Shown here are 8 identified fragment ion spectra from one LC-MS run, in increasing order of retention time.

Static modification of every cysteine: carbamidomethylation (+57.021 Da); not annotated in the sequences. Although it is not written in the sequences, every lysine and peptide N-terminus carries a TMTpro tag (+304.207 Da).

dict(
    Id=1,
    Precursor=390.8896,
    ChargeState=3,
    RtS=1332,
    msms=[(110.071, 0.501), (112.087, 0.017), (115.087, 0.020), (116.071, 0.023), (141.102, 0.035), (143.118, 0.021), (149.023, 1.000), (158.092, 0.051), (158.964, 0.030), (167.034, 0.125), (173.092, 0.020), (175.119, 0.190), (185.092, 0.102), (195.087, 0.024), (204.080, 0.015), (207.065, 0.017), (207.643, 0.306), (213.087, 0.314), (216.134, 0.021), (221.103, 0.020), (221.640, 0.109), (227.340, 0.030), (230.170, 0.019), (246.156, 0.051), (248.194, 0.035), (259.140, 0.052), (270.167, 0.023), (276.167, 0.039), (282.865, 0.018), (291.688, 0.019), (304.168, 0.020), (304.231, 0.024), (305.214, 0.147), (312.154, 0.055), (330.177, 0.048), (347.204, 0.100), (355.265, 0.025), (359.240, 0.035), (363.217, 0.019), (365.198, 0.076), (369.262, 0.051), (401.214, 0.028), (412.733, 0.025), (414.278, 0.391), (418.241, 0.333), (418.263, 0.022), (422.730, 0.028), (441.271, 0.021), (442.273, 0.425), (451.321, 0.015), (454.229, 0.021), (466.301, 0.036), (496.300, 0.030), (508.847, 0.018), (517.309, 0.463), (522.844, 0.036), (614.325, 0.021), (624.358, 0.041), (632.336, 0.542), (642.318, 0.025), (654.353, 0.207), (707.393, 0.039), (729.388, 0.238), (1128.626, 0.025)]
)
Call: HPDVAATR
Conf.: 0.99
Molecular formula: C44[13C]7H84N14[15N]2O15
Error: -0.7 ppm
Share of listed intensity explained: 66%
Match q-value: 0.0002
Precursor neutral mass: 1169.647 Da
Identified fragments: 632.336 -> y(6); 110.071 -> immonium H; 517.309 -> y(5); 442.273 -> b(1); 414.278 -> a(1); 418.241 -> y(4); 213.087 -> int PD; 729.388 -> y(7); 654.353 -> b(3); 175.119 -> y(1); 305.214 -> intact tag; 221.640 -> b(1)^2+; 185.092 -> int PD-CO; 347.204 -> y(3); 365.198 -> y(7)^2+; 312.154 -> int PDV; 259.140 -> y(2)-NH3; 158.092 -> y(1)-NH3; 330.177 -> y(3)-NH3; 276.167 -> y(2); 401.214 -> y(4)-NH3; 412.733 -> b(5)^2+; 270.167 -> b(2)^2+; 454.229 -> int PDVAA; 614.325 -> y(6)-H2O; 173.092 -> int AT; 112.087 -> immonium R-NH3

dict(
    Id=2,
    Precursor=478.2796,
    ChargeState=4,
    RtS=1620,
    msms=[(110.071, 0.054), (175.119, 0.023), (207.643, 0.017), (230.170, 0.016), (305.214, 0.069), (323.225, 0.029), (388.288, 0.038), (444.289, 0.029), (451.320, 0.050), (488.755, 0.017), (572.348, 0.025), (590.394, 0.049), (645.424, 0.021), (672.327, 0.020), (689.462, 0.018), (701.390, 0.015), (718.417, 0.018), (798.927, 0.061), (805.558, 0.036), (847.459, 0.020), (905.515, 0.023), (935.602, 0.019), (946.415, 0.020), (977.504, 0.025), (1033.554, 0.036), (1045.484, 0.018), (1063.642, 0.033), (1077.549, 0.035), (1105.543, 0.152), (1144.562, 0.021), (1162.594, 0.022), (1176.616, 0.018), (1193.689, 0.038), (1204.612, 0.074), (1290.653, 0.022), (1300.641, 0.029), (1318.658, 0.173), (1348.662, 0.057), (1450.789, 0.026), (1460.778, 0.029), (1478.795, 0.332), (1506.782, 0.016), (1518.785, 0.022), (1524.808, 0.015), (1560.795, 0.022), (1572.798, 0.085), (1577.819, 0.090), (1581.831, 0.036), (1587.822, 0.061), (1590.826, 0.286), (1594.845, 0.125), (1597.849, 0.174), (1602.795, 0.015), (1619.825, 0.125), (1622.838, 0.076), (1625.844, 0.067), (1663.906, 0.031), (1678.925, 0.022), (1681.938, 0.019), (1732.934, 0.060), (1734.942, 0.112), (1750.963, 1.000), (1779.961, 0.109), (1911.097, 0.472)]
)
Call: RQEEEEVVRK
Conf.: 0.90
Molecular formula: C69[13C]14H142N20[15N]4O26
Error: +0.8 ppm
Share of listed intensity explained: 13%
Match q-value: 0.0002
Precursor neutral mass: 1909.089 Da
Identified fragments: 1105.543 -> b(6); 1204.612 -> b(7); 305.214 -> intact tag; 451.320 -> y(1); 590.394 -> y(2)-NH3; 805.558 -> y(4); 1077.549 -> a(6); 1063.642 -> y(6); 572.348 -> b(2)-NH3; 847.459 -> b(4); 1176.616 -> a(7); 689.462 -> y(3)-NH3; 718.417 -> b(3); 488.755 -> b(5)^2+; 701.390 -> b(3)-NH3

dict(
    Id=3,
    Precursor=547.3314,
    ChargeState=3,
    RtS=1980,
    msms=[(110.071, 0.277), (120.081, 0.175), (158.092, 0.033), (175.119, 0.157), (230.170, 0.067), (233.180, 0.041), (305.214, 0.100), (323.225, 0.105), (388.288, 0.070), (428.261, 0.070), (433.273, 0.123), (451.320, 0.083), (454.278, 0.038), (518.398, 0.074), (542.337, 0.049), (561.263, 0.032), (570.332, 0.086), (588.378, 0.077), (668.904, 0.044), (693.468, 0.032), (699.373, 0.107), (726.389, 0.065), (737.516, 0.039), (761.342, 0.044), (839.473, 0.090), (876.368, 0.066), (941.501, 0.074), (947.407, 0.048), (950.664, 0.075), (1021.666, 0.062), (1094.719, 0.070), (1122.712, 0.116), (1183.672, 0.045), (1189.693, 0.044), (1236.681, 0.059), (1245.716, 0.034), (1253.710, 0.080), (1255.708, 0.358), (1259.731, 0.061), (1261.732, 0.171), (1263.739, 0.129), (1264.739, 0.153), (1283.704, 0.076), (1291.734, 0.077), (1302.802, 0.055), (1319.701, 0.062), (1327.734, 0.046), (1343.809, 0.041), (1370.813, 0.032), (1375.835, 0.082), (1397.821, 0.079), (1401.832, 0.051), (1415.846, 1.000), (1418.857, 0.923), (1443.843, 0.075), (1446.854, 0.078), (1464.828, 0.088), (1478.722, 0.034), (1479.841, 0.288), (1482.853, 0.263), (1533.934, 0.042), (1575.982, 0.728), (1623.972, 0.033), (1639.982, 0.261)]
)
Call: KIGNTPM[Oxidation]VR
Conf.: 0.90
Molecular formula: C59[13C]14H128N16[15N]4O19S
Error: -0.8 ppm
Share of listed intensity explained: 13%
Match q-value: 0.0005
Precursor neutral mass: 1638.972 Da
Identified fragments: 1639.982 -> precursor; 175.119 -> y(1); 1122.712 -> b(5); 305.214 -> intact tag; 839.473 -> y(8)-CH4SO; 1094.719 -> a(5); 726.389 -> y(7)-CH4SO; 1021.666 -> b(4); 1302.802 -> b(7)-CH4SO; 737.516 -> b(1); 454.278 -> y(4)-CH4SO; 158.092 -> y(1)-NH3

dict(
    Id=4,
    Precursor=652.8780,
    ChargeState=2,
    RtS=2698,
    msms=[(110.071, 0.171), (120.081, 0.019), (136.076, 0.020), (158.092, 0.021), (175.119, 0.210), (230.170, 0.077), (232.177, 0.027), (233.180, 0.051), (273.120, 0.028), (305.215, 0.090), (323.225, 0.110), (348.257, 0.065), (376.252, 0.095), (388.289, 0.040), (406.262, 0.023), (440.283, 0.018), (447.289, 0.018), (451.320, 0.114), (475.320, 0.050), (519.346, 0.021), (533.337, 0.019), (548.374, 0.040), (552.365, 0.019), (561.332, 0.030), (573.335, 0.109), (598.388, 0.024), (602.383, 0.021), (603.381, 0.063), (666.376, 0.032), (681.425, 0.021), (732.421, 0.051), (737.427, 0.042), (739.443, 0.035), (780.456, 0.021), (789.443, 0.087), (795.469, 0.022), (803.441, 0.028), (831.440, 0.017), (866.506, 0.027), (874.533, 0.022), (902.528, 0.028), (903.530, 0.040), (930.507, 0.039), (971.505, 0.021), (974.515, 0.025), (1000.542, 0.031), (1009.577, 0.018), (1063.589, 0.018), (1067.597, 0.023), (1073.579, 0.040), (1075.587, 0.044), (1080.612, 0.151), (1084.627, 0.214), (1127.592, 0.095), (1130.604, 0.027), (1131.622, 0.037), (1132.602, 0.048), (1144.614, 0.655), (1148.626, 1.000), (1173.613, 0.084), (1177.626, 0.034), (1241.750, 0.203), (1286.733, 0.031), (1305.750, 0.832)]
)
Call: AVQEGLIDR
Conf.: 0.90
Molecular formula: C50[13C]7H98N14[15N]2O18
Error: -0.5 ppm
Share of listed intensity explained: 16%
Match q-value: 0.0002
Precursor neutral mass: 1303.741 Da
Identified fragments: 175.119 -> y(1); 573.335 -> y(5); 376.252 -> b(1); 305.215 -> intact tag; 789.443 -> b(5); 348.257 -> a(1); 603.381 -> b(3); 732.421 -> b(4); 475.320 -> b(2); 902.528 -> b(6); 273.120 -> y(2)-NH3; 874.533 -> a(6); 158.092 -> y(1)-NH3

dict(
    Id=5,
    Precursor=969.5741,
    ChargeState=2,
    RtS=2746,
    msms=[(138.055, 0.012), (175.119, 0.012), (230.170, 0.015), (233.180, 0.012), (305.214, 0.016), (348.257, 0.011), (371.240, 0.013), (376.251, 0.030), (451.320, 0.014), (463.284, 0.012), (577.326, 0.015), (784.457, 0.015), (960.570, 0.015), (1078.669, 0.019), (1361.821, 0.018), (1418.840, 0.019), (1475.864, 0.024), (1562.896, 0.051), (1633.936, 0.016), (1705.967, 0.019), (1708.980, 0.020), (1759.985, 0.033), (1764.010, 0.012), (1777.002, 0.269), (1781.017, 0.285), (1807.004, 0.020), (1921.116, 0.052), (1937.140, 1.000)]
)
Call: ASGGPSVFQKPVR
Conf.: 0.90
Molecular formula: C75[13C]14H146N20[15N]4O23
Error: -0.4 ppm
Share of listed intensity explained: 13%
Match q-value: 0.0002
Precursor neutral mass: 1937.134 Da
Identified fragments: 1562.896 -> y(12); 376.251 -> b(1); 1475.864 -> y(11); 1078.669 -> y(6); 1418.840 -> y(10); 1361.821 -> y(9); 305.214 -> intact tag; 784.457 -> b(10)^2+; 960.570 -> precursor-H2O^2+; 577.326 -> b(4); 371.240 -> y(3); 463.284 -> b(2); 175.119 -> y(1); 348.257 -> a(1)

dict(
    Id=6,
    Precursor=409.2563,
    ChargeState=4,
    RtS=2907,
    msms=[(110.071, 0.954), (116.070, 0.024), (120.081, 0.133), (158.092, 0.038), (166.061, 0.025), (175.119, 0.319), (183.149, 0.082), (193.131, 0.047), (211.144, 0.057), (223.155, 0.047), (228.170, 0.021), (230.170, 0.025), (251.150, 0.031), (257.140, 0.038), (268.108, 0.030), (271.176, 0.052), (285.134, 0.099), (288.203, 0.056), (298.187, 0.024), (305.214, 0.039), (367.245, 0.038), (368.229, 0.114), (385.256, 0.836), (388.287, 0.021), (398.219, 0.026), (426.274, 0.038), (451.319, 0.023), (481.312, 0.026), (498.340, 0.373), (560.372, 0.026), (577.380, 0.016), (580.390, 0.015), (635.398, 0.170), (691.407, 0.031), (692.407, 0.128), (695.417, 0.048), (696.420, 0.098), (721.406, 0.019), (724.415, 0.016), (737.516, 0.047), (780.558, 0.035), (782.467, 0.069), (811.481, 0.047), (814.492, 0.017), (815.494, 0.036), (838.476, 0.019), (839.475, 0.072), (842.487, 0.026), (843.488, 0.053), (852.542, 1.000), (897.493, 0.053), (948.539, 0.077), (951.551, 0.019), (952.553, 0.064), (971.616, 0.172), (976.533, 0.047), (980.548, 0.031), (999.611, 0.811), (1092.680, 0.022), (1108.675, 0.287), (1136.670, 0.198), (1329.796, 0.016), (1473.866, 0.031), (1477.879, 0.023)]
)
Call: KDFHLPLR
Conf.: 0.99
Molecular formula: C64[13C]14H126N16[15N]4O17
Error: +0.0 ppm
Share of listed intensity explained: 83%
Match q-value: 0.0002
Precursor neutral mass: 1632.996 Da
Identified fragments: 852.542 -> b(2); 110.071 -> immonium H; 385.256 -> y(3); 999.611 -> b(3); 498.340 -> y(4); 175.119 -> y(1); 1108.675 -> a(4); 1136.670 -> b(4); 971.616 -> a(3); 635.398 -> y(5); 120.081 -> immonium F; 368.229 -> y(3)-NH3; 285.134 -> int FH; 183.149 -> int LP-CO; 782.467 -> y(6); 211.144 -> int LP; 288.203 -> y(2); 897.493 -> y(7); 271.176 -> y(2)-NH3; 193.131 -> y(3)^2+; 737.516 -> b(1); 223.155 -> int HL-CO; 305.214 -> intact tag; 367.245 -> y(3)-H2O; 257.140 -> int FH-CO; 158.092 -> y(1)-NH3; 251.150 -> int HL; 481.312 -> y(4)-NH3; 398.219 -> int FHL

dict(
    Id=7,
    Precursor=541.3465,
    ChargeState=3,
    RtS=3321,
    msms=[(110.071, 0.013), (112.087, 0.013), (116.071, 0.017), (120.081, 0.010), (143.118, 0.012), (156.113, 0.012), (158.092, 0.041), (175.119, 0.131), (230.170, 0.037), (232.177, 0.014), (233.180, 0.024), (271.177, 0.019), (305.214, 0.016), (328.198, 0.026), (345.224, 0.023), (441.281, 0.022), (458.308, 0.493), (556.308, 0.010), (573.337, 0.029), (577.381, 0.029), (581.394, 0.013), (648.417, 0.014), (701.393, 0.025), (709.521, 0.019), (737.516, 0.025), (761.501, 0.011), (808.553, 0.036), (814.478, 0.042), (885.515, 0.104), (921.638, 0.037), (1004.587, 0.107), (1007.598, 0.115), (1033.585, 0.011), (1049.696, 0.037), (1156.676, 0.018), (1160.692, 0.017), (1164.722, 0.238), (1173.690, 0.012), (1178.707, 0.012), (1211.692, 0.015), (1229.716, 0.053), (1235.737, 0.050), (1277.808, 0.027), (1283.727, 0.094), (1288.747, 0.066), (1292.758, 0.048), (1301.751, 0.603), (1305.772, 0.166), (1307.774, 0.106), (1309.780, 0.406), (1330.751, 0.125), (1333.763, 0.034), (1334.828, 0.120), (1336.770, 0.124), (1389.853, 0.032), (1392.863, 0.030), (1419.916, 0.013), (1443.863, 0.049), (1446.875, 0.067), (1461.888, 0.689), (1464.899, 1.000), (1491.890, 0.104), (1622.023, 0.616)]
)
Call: KALQDLGLR
Conf.: 0.99
Molecular formula: C60[13C]14H130N16[15N]4O19
Error: +0.3 ppm
Share of listed intensity explained: 33%
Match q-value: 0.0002
Precursor neutral mass: 1621.018 Da
Identified fragments: 1622.023 -> precursor; 458.308 -> y(4); 1164.722 -> b(5); 175.119 -> y(1); 1334.828 -> b(7); 885.515 -> y(8); 814.478 -> y(7); 158.092 -> y(1)-NH3; 921.638 -> b(3); 1049.696 -> b(4); 808.553 -> b(2); 573.337 -> y(5); 1277.808 -> b(6); 328.198 -> y(3)-NH3; 701.393 -> y(6); 737.516 -> b(1); 345.224 -> y(3); 441.281 -> y(4)-NH3; 709.521 -> a(1); 271.177 -> y(2)-NH3; 305.214 -> intact tag; 112.087 -> immonium R-NH3; 556.308 -> y(5)-NH3

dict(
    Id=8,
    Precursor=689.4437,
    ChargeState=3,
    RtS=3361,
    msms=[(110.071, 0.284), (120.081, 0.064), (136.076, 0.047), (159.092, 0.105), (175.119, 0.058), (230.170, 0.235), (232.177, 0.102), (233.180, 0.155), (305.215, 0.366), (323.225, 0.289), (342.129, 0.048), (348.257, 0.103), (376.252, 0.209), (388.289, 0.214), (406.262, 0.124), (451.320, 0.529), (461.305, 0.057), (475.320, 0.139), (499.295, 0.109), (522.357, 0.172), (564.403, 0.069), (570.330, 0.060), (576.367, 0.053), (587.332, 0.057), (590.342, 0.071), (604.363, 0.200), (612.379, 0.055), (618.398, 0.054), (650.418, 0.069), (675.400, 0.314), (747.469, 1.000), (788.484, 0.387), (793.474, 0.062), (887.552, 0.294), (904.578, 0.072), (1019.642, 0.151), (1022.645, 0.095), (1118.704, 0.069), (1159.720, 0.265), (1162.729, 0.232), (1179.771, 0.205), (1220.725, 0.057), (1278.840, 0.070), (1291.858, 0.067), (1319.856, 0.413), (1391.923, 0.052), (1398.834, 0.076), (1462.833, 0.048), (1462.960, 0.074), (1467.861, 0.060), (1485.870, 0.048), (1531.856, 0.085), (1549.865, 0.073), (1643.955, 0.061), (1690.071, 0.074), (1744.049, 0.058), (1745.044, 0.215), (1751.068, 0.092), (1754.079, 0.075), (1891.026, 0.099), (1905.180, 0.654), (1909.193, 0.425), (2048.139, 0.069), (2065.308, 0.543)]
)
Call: AVEALVKPQAK
Conf.: 0.99
Molecular formula: C76[13C]21H167N17[15N]6O24
Error: +0.6 ppm
Share of listed intensity explained: 44%
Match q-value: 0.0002
Precursor neutral mass: 2065.309 Da
Identified fragments: 747.469 -> y(4); 451.320 -> y(1); 1319.856 -> b(7); 788.484 -> b(5); 305.215 -> intact tag; 675.400 -> b(4); 887.552 -> b(6); 376.252 -> b(1); 1179.771 -> y(5); 604.363 -> b(3); 522.357 -> y(2); 475.320 -> b(2); 348.257 -> a(1); 1462.960 -> y(8); 1278.840 -> y(6); 650.418 -> y(3); 1291.858 -> a(7); 576.367 -> a(3); 1391.923 -> y(7)

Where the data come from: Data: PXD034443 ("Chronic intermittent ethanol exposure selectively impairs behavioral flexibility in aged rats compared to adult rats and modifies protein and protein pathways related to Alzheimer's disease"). Material from Rattus norvegicus was analysed. Conditions of this sample: material: hippocampus; time: aged (70 weeks old at start); tmt mix: ethanol gavage and water gavage rats; fraction: 16. The sample was digested using trypsin. MS used: Q Exactive HF.